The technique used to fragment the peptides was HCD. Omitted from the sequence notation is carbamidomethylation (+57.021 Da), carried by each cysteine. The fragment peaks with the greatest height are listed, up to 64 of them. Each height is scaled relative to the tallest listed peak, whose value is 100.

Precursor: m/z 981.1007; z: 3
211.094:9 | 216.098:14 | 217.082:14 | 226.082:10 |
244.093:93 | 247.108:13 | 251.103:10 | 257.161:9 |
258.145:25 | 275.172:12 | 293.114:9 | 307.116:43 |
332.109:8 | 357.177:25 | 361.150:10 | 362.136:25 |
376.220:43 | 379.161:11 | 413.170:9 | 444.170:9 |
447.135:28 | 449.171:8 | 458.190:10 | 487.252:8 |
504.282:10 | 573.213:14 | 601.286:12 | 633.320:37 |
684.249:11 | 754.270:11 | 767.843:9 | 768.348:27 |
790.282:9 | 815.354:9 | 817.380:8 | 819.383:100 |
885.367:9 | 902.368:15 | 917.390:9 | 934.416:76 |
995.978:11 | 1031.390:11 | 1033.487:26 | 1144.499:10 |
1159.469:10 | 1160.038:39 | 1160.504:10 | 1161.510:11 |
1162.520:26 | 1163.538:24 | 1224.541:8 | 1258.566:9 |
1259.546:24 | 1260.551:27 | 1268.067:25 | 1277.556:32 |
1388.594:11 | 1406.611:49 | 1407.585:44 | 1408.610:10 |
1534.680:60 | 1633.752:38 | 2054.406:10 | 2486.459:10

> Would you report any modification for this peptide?
None to report.

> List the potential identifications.
  GGEYSEDDVNELVKEDEVDGEEQTQK - confident, 99%

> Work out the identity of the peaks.
819.383 → y7
244.093 → b3
934.416 → y8
1534.680 → y13
1406.611 → y12
1407.585 → b13
376.220 → y3
1160.038 → y20 2+
1633.752 → y14
633.320 → y5
1277.556 → y11
447.135 → internal SEDD
1260.551 → y11-H2O isotope
768.348 → b14 2+
1162.520 → y10
1033.487 → y9
357.177 → internal NEL
1268.067 → y22 2+
258.145 → y2-NH3
1259.546 → y11-H2O
216.098 → a3
217.082 → internal SE
275.172 → y2
1388.594 → y12-H2O
1144.499 → y10-H2O
251.103 → internal YS
226.082 → b3-H2O
504.282 → y4
458.190 → internal DVNE
444.170 → internal DDVN
917.390 → y8-NH3
293.114 → internal EY
257.161 → y2-H2O
767.843 → y13 2+
1224.541 → y21 2+
817.380 → y14 2+
332.109 → internal SED
487.252 → y4-NH3

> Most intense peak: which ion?
mz=819.383; ion=y7; description=the last 7 residues (GEEQTQK), charge 1+

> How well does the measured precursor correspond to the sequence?
Since the calculated m/z is 981.0950, the error works out to +5.8 ppm.

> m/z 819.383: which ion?
m/z 819.383 is identified as y7, representing the last 7 residues (GEEQTQK), charge 1+.